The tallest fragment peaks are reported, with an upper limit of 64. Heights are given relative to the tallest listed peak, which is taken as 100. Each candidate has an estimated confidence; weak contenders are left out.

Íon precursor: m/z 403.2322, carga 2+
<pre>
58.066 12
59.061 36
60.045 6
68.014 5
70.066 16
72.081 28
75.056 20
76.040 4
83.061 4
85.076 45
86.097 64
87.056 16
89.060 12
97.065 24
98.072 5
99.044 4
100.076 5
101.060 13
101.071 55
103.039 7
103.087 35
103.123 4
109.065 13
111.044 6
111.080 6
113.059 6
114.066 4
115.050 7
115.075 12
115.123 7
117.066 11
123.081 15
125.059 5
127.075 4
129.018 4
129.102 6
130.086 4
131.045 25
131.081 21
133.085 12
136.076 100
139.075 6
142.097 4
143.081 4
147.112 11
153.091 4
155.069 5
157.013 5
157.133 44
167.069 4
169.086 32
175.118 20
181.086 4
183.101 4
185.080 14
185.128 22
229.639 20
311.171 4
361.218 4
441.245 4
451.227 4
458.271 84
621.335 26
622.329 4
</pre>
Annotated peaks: y1 +R at 175.118, y3 +SV at 361.218, y4 +P at 458.271, y4^2 at 229.639, y5 +Y at 621.335, y5^2 at 311.171, b2 +AL at 185.128, y4-17 at 441.245, a2 at 157.133, imm S at 60.045, imm P at 70.066, imm V at 72.081, imm L/I at 86.097, imm Y at 136.076
Peptide call: ALYPSVR [0.80]
Neutral mass: 804.450 Da

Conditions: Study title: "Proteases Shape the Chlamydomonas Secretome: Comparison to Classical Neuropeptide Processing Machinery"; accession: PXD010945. Material from Chlamydomonas reinhardtii was analysed. Conditions of this sample: material: soluble secretome of mating gametes; extract: SDS-PAGE gel slice, tryptic digest. Proteolysis was carried out with trypsin. Instrument of acquisition: Orbitrap Fusion.